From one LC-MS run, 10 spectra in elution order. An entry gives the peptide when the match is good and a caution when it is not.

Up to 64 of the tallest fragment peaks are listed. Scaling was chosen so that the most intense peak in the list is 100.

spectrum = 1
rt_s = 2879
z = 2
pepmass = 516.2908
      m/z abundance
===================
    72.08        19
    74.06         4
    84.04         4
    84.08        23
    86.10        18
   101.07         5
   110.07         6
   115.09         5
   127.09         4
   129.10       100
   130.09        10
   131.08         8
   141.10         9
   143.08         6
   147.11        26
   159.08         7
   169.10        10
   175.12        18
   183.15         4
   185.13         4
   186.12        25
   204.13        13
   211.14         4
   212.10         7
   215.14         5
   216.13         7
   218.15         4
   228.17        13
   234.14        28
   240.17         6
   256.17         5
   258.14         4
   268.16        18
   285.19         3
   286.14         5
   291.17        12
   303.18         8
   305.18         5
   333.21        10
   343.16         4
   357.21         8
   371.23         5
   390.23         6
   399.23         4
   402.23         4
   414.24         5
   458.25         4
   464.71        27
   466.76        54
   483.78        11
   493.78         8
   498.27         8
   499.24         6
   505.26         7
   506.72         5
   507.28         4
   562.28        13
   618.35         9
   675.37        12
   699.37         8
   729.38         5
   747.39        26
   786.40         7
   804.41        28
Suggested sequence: VKELGD[Carbamidomethyl]VSK
Match confidence: 70%
Runners-up: anything else, 30%
Peaks accounted for: {"129.10": "y1-H2O", "466.76": "y8 2+", "234.14": "y2", "804.41": "y7", "147.11": "y1", "84.08": "imm K-NH3", "72.08": "imm V", "86.10": "imm L/I", "562.28": "y5", "228.17": "b2", "675.37": "y6", "130.09": "y1-NH3", "333.21": "y3", "357.21": "b3", "699.37": "b6", "216.13": "y2-H2O", "505.26": "y4", "786.40": "y7-H2O", "371.23": "int KEL", "507.28": "parent-H2O 2+", "343.16": "int LGD[Carbamidomethyl]", "84.04": "imm E-H2O", "211.14": "b2-NH3", "458.25": "y8-NH3 2+"}

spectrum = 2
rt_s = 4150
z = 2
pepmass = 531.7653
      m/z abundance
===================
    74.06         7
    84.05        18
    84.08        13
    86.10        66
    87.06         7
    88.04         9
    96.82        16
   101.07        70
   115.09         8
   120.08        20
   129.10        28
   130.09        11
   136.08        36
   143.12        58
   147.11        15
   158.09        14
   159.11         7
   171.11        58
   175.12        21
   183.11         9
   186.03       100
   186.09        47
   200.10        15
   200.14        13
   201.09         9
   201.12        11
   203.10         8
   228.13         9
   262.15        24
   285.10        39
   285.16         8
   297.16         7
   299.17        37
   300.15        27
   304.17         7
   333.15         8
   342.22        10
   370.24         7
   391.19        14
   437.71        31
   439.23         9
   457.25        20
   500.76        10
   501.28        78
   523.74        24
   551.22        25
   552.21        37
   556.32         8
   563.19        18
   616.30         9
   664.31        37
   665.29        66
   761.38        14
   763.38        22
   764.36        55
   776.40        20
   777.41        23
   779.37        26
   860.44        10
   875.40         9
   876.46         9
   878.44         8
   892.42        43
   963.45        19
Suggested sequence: VAQ[Deamidated]VLC[Carbamidomethyl]ESR
Match confidence: 75%
Runners-up: anything else, 25%
Peaks accounted for: {"86.10": "imm L/I", "143.12": "a2", "171.11": "b2", "892.42": "y7", "664.31": "y5", "437.71": "y7-H2O 2+", "300.15": "b3", "551.22": "y4", "262.15": "y2", "763.38": "y6", "175.12": "y1", "963.45": "y8", "84.05": "imm E-H2O", "391.19": "y3", "158.09": "y1-NH3", "875.40": "y7-NH3"}

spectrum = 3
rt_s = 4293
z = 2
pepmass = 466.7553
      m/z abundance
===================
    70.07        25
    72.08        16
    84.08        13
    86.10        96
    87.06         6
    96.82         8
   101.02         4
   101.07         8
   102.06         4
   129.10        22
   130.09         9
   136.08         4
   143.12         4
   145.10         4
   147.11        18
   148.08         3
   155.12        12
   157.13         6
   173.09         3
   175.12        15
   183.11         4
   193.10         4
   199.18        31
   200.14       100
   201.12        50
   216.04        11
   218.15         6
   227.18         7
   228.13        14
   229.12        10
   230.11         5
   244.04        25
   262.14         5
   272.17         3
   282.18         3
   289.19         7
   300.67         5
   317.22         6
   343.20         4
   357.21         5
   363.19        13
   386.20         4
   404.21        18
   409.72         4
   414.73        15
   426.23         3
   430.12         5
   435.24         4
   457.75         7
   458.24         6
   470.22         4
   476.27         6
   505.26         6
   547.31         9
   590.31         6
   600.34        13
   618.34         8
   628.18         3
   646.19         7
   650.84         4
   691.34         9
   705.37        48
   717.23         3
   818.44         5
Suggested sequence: [Carbamidomethyl]-GLSAAITDK
Match confidence: 70%
Runners-up: anything else, 30%
Peaks accounted for: {"200.14": "a2", "86.10": "imm L/I", "201.12": "int LS", "705.37": "y7", "129.10": "y1-H2O", "147.11": "y1", "228.13": "b2", "84.08": "imm K-NH3", "600.34": "y6-H2O", "363.19": "y3", "130.09": "y1-NH3", "547.31": "y5", "618.34": "y6", "457.75": "parent-H2O 2+", "87.06": "a1", "458.24": "parent-NH3 2+", "476.27": "y4", "230.11": "int SAA", "300.67": "y6-H2O 2+", "357.21": "int AAIT", "262.14": "y2", "343.20": "int LSAA", "183.11": "int LS-H2O", "386.20": "b4"}

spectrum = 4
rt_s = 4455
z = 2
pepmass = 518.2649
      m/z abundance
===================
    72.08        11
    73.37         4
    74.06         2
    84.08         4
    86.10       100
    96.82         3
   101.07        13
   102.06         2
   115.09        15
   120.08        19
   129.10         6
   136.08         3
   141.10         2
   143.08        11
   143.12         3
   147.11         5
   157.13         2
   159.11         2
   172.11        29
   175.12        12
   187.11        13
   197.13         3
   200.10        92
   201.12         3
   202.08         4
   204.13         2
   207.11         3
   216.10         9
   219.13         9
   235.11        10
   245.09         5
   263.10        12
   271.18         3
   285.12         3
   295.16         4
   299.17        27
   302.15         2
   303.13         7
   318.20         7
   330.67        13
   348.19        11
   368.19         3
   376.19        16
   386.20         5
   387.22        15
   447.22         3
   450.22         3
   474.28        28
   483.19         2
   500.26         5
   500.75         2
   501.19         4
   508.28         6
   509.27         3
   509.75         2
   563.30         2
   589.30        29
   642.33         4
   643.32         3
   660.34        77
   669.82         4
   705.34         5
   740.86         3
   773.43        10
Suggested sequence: S[Formyl]FIADGNKR
Match confidence: 60%
Runners-up: [Formyl]-SFIADGNKR, 30%
Too few site-determining ions to place the modification firmly.
Peaks accounted for, assuming the first: {"86.10": "imm L/I", "660.34": "y6", "589.30": "y5", "474.28": "y4", "120.08": "imm F", "376.19": "b3", "387.22": "y7 2+", "330.67": "y6 2+", "263.10": "b2", "175.12": "y1", "348.19": "a3", "773.43": "y7", "235.11": "a2", "245.09": "b2-H2O", "642.33": "y6-H2O", "84.08": "imm K-NH3", "295.16": "y5 2+", "447.22": "b4", "643.32": "y6-NH3", "509.75": "parent-NH3 2+"}

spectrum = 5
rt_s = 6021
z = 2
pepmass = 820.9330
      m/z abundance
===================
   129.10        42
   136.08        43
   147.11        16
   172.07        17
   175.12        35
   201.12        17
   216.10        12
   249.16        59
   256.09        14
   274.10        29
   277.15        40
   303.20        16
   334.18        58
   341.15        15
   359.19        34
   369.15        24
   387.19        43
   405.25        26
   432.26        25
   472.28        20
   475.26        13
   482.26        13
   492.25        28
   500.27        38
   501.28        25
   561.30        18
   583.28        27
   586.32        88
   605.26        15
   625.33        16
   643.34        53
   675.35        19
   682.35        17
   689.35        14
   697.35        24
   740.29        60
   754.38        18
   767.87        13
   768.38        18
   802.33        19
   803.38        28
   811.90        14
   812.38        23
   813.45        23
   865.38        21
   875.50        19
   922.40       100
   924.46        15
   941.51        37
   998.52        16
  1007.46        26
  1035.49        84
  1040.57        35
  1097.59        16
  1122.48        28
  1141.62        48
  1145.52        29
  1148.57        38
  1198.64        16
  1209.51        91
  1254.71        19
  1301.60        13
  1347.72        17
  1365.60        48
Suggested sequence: no confident match

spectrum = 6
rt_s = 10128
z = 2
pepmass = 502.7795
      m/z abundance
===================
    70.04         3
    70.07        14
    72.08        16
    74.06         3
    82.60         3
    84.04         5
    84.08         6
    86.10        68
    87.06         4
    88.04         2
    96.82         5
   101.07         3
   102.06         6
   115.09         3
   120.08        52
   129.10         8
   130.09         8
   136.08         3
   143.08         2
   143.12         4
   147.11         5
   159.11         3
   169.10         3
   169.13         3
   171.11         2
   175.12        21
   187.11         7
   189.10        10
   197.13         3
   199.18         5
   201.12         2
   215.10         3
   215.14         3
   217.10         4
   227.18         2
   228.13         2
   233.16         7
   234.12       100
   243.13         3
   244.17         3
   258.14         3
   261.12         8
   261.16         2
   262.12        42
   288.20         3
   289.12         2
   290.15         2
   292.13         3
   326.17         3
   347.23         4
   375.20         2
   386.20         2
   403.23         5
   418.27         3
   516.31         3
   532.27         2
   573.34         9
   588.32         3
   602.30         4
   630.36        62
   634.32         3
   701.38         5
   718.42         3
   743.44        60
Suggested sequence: [Carbamidomethyl]-GFLGGILDR
Match confidence: 70%
Runners-up: anything else, 30%
Peaks accounted for: {"234.12": "a2", "86.10": "imm L/I", "630.36": "y6", "743.44": "y7", "120.08": "imm F", "262.12": "b2", "175.12": "y1", "573.34": "y5", "233.16": "int FL-CO", "199.18": "int IL-CO", "403.23": "y3", "143.12": "int LG-CO", "87.06": "a1", "516.31": "y4", "261.16": "int FL", "228.13": "int LGG", "375.20": "b3", "227.18": "int IL", "171.11": "int LG", "290.15": "y2", "88.04": "imm D", "386.20": "y3-NH3"}

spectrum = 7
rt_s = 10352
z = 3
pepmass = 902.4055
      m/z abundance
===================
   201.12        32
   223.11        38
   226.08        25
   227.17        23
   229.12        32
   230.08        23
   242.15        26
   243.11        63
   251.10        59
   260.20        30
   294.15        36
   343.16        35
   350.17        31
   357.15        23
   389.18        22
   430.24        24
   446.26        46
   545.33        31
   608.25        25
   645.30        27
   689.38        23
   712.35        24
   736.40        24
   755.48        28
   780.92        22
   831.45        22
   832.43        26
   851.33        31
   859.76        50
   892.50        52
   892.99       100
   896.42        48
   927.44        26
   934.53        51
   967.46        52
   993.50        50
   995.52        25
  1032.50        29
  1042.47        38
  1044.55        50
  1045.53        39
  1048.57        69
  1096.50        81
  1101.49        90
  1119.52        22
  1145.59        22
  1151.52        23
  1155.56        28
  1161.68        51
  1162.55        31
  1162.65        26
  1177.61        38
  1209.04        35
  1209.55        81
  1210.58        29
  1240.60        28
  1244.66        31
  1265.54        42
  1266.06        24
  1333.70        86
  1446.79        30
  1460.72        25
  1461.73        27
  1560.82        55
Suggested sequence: SYVEEAGDPYQQQIEAC[Carbamidomethyl]TDLIM[Oxidation]K selected as M+1
Match confidence: 75%
Runners-up: SYVEEAGDPYQQ[Deamidated]QIEAC[Carbamidomethyl]TDLIM[Oxidation]K, 5%; anything else, 20%
Either deamidation, or the instrument picked a heavier isotope.
Peaks accounted for, assuming the first: {"1096.50": "y9", "251.10": "b2", "967.46": "y8", "896.42": "y7", "223.11": "a2", "294.15": "y2", "350.17": "b3", "1032.50": "y9-CH4SO", "927.44": "y15 2+", "608.25": "b5", "1145.59": "y10-CH4SO"}

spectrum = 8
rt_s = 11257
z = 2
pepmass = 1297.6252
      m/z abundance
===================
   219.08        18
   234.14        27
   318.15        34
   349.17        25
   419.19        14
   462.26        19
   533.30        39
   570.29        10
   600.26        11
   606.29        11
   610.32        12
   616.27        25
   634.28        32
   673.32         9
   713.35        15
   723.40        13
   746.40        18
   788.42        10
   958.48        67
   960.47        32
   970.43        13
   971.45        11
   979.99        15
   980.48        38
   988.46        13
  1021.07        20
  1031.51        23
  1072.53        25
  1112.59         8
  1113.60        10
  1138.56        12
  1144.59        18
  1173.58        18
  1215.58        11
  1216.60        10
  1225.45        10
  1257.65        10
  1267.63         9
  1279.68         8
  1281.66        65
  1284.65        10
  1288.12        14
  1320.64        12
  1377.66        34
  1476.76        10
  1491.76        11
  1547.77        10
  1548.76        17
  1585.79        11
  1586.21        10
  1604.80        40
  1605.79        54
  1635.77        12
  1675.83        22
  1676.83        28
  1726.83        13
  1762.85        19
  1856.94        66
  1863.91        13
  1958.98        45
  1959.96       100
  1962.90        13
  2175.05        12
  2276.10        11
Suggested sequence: M[Oxidation]AVTGGTPWAGGLGFTNPDNVALDSK selected as M+2
Match confidence: 99%
Modified residues: oxidation on M1 | Calculated mass: 2591.2326 Da | Explained intensity: 55% | Bonds covered: 17 of 25 | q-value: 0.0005 | Residues whose order the peaks leave open: M1-A2, G5-T7, P8-W9, G12-L13, P18-D19, N20-V21, S25-K26
Peaks accounted for: {"958.48": "y9", "1605.79": "y16 isotope", "1958.98": "y19", "1604.80": "y16", "533.30": "y5", "980.48": "y19 2+ isotope", "1377.66": "y13", "318.15": "b3", "634.28": "b7", "1676.83": "y17 isotope", "234.14": "y2", "1072.53": "y10", "349.17": "y3", "616.27": "b7-H2O", "1675.83": "y17", "462.26": "y4", "746.40": "y7", "1173.58": "y11", "219.08": "b2", "1548.76": "y15 isotope", "979.99": "y19 2+", "1288.12": "parent-NH3 2+", "419.19": "b4", "988.46": "b10", "970.43": "b10-H2O", "610.32": "int PDNVAL", "1320.64": "y12", "1215.58": "b13", "606.29": "a7", "570.29": "b7-CH4SO", "1547.77": "y15"}

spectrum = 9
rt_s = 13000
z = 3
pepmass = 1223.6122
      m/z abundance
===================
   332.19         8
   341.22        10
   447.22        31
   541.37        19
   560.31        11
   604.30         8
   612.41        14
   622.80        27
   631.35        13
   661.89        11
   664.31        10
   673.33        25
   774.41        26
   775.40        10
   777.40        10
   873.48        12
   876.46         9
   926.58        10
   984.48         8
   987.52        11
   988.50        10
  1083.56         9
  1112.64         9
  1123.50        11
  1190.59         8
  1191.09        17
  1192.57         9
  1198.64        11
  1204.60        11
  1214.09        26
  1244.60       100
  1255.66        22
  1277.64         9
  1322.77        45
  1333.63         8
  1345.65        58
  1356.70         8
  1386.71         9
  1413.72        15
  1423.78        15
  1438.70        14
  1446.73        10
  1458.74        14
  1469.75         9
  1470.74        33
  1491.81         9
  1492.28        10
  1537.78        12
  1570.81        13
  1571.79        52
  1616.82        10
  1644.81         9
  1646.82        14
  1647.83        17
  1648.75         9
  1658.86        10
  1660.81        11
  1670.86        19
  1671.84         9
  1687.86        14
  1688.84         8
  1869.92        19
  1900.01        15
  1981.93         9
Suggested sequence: AVGFGDEDFGKPILGIANGYSTITPC[Carbamidomethyl]NVGLNDLSR selected as M+1
Match confidence: 70%
Runners-up: AVGFGDEDFGKPILGIAN[Deamidated]GYSTITPC[Carbamidomethyl]NVGLNDLSR, 20%
Either deamidation, or the instrument picked a heavier isotope.
Peaks accounted for, assuming the first: {"1244.60": "y11", "1345.65": "y12", "622.80": "y11 2+", "774.41": "y7", "673.33": "y12 2+", "1647.83": "y15 isotope", "1687.86": "b17", "1458.74": "y13", "1646.82": "y15", "1438.70": "b28-H2O 2+", "873.48": "y8", "987.52": "y9", "1123.50": "b11", "1446.73": "b14", "1616.82": "b16", "664.31": "y12-H2O 2+", "1356.70": "y26-H2O 2+", "1333.63": "b13", "604.30": "y5"}

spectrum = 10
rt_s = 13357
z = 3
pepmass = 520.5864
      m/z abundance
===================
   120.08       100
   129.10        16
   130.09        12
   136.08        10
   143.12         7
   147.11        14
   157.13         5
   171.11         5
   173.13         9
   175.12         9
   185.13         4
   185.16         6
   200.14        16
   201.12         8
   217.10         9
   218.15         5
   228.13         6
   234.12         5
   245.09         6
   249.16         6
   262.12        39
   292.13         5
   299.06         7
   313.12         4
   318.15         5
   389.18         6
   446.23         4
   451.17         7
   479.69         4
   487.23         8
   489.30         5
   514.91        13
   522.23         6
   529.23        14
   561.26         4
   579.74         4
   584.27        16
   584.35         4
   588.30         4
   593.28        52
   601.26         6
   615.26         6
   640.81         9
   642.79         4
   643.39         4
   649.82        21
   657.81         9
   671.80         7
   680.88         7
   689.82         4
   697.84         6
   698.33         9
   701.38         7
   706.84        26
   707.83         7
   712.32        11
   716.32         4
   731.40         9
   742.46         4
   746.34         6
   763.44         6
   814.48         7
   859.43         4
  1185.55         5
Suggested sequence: FNIPDFEGLSALAK with a calcium ion in place of two protons (+37.947 Da) (unlocalised)
Match confidence: 90%
Peaks accounted for: {"120.08": "imm F", "593.28": "y11 2+", "262.12": "b2", "706.84": "y13 2+", "649.82": "y12 2+", "584.27": "y11-H2O 2+", "129.10": "y1-H2O", "200.14": "y2-H2O", "147.11": "y1", "514.91": "parent-NH3 3+", "130.09": "y1-NH3", "698.33": "y13-NH3 2+", "640.81": "y12-H2O 2+", "487.23": "y9 2+", "201.12": "y2-NH3", "143.12": "int GL-CO", "245.09": "b2-NH3", "228.13": "int NI", "697.84": "y13-H2O 2+", "157.13": "int AL-CO", "171.11": "int GL", "234.12": "a2", "218.15": "y2", "489.30": "y5", "1185.55": "y11", "185.13": "int AL"}

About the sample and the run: Proteolysis: trypsin. The fragmentation method was HCD, and the measurements were made on Q Exactive.